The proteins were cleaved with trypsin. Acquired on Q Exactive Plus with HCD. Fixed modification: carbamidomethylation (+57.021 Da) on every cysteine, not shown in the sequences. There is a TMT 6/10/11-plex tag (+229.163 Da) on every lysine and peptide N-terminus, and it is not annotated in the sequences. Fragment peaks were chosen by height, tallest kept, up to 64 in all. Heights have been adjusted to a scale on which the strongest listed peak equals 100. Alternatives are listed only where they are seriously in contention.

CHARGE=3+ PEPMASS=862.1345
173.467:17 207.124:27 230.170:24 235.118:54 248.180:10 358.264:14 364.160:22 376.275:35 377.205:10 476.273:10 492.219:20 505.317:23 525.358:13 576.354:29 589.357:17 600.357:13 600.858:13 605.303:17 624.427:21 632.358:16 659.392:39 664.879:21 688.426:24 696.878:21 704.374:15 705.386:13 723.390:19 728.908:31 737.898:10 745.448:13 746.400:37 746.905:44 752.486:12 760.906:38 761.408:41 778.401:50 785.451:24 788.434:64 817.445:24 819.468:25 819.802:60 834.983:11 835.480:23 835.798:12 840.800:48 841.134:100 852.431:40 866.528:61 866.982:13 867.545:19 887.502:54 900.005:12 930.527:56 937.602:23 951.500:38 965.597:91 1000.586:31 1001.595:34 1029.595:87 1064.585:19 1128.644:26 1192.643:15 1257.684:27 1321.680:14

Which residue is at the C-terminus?
Lysine, symbol K.

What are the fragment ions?
230.170  whole tag
358.264  y1-H2O
364.160  internal-PHE
376.275  y1
377.205  b1
476.273  b2
492.219  internal-PHEQ
505.317  y2
525.358  b3-CH4SO
576.354  y3
589.357  b3
605.303  internal-PHEQL
624.427  b4-CH4SO
632.358  b11²⁺
659.392  y4-CH4SO
688.426  b4
696.878  b12²⁺
704.374  internal-PHEQLV
705.386  y4-H2O
723.390  y4
745.448  b5
746.400  y11-CH4SO²⁺
746.905  y11-CH4SO²⁺ isotope
752.486  b6-CH4SO
760.906  b13²⁺
761.408  b13²⁺ isotope
778.401  y11²⁺
788.434  y5-CH4SO
817.445  b14²⁺
840.800  parent-CH4SO³⁺
841.134  parent-CH4SO³⁺ isotope
852.431  y5
866.528  b8-CH4SO
866.982  b15²⁺
887.502  y6-CH4SO
930.527  b8
951.500  y6
965.597  b9-CH4SO
1000.586  y7-CH4SO
1001.595  a9
1029.595  b9
1064.585  y7
1128.644  y8-CH4SO
1192.643  y8
1257.684  y9-CH4SO
1321.680  y9

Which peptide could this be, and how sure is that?
M(+15.99)VLVGAGGVPHEQLVEM(+15.99)AEK (confidence 0.99)

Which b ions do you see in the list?
b1, b2, b3, b4, b5, b8, b9, b11, b12, b13, b14 and b15.

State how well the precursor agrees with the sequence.
The error is +0.4 ppm, given a calculated m/z of 862.1342.

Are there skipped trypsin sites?
No.

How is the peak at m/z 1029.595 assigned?
The annotation at m/z 1029.595 is b9, which stands for the first 9 residues (MVLVGAGGV), charge 1+.